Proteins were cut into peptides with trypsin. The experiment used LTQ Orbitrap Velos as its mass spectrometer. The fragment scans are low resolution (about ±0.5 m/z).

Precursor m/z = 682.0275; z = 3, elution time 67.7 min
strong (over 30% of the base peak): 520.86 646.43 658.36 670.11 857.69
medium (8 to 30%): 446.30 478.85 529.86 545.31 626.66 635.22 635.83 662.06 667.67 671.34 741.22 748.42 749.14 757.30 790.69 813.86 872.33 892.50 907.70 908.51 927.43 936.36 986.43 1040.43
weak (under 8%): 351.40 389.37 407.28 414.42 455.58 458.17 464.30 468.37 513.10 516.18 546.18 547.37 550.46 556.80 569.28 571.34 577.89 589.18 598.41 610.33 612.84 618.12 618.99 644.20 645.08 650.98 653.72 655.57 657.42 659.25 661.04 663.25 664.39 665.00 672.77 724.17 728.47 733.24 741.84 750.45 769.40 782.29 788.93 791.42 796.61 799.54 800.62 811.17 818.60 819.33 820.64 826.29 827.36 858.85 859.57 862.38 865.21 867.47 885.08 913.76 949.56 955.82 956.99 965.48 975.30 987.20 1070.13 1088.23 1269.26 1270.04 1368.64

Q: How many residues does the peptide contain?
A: A total of 18 residues.

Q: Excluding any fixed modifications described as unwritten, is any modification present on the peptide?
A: No modifications to list.

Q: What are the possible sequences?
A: EMSKLNQNLNDVLVGLEK
Probability: 90%

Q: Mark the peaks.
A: y4 (446.30), y5 (545.31), y6 (658.36), y7 (757.30), y8 (872.33), y9 (986.43), y13 2+ (728.47), y16 2+ (892.50), b5 (589.18), b9 2+ (529.86), b4-H2O (458.17), b8-H2O (927.43), b9-H2O (1040.43), b9-H2O 2+ (520.86), b11-H2O 2+ (635.22), b13-H2O 2+ (741.22), y5 isotope (546.18), y6 isotope (659.25)

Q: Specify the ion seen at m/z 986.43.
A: At m/z 986.43 the ion is y9, which denotes the last 9 residues (NDVLVGLEK), charge 1+.

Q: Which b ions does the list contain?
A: b5 and b9.